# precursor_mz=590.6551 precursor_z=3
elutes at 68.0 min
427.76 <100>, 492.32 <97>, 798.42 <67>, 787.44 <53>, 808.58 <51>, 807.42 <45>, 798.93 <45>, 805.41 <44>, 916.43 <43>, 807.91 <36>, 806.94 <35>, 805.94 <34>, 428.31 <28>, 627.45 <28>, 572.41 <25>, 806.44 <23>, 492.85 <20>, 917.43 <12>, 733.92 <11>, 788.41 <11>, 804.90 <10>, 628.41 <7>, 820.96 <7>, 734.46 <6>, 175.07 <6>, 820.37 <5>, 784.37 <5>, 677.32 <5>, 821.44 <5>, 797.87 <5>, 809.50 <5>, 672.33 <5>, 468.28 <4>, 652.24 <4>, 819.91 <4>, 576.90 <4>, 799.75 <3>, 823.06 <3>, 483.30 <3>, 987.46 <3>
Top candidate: [TMTpro]-YGFDEARPILER
Estimated confidence: 99%
Lower-ranked matches: none
Mods: a TMTpro tag on the N-terminus
Monoisotopic mass: 1768.9433 Da
Share of listed intensity explained: 53%
Backbone bonds with an ion: 9 of 11
Precursor neutral mass: 1768.943 Da
Residues whose order the peaks leave open: G2-F3, P8-I9
Fragment matches:
175.07 → y1
427.76 → y7^2
468.28 → b1
483.30 → y8-H2O^2
492.32 → y8^2
572.41 → b7^2
627.45 → y5
628.41 → y5 M+1
652.24 → y11^2
672.33 → b3
677.32 → b9^2
733.92 → b10^2
787.44 → b4
788.41 → b4 M+1
798.42 → b11^2
916.43 → b5
917.43 → b5 M+1
987.46 → b6

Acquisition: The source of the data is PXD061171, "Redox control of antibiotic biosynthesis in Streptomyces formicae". The origin of the sample is Streptomyces formicae. The sample: material: whole-cell biomass; medium: SFM agar; time: 5 days growth. Proteins were proteolysed with trypsin. Tandem mass spectra were obtained on Orbitrap Eclipse by means of CID fragmentation. The fragment scans are low resolution (about ±0.5 m/z).